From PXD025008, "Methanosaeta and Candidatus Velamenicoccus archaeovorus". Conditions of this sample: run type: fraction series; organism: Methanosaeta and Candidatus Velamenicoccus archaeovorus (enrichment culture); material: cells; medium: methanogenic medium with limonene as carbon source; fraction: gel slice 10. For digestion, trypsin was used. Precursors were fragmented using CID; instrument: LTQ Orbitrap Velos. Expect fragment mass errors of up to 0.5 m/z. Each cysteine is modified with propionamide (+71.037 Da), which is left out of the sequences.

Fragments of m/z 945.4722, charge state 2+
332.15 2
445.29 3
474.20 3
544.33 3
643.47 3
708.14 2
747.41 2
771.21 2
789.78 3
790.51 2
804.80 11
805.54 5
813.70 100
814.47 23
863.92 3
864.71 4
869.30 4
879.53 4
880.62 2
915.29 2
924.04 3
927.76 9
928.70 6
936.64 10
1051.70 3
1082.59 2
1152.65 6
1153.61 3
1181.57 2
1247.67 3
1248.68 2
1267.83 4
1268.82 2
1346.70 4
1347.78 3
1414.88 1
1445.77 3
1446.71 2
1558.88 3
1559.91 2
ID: YTPNFDTGDHVVVINAK [0.99]
Mods: none
Molecular formula: C85H128N22O27
Precursor error: -1.1 ppm
Explained intensity: 69%
Backbone bonds with an ion: 9 of 16
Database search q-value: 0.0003
Neutral mass: 1888.930 Da
Annotated peaks: 332.15 (y3) | 445.29 (y4) | 544.33 (y5) | 643.47 (y6) | 708.14 (y13++) | 804.80 (y15-H2O++) | 813.70 (y15++) | 936.64 (precursor-H2O++) | 1051.70 (y10) | 1152.65 (y11) | 1153.61 (y11 iso1) | 1247.67 (b11) | 1248.68 (b11 iso1) | 1267.83 (y12) | 1268.82 (y12 iso1) | 1346.70 (b12) | 1347.78 (b12 iso1) | 1445.77 (b13) | 1446.71 (b13 iso1) | 1558.88 (b14) | 1559.91 (b14 iso1)